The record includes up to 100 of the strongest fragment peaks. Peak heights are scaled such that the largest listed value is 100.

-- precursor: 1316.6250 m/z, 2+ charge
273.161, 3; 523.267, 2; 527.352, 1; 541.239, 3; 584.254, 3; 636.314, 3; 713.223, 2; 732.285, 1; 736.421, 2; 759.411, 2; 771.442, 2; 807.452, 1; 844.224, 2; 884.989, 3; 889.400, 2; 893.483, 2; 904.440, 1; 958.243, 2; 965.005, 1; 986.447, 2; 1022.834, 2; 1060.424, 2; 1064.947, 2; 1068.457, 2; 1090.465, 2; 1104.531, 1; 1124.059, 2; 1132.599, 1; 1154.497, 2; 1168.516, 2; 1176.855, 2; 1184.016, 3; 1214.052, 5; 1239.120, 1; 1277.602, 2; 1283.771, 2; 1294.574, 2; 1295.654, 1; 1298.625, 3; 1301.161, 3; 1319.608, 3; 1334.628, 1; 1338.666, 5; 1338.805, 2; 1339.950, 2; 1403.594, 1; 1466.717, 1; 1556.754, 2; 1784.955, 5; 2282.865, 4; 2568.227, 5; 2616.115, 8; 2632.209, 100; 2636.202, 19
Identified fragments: 523.267 y4, 893.483 y8, 1338.666 y12, 1466.717 y13, 1294.574 b12
Candidate: SSFGGVQM(+15.99)EQVQPNSFSLGIFNSR, 0.60
Observed mass: 2631.235 Da

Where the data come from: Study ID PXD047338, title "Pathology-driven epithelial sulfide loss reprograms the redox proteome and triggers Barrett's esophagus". Species sampled: Homo sapiens. Sample conditions: material: esophageal biopsy. Proteins were proteolysed with trypsin. Mass spectrometer used: timsTOF Pro 2.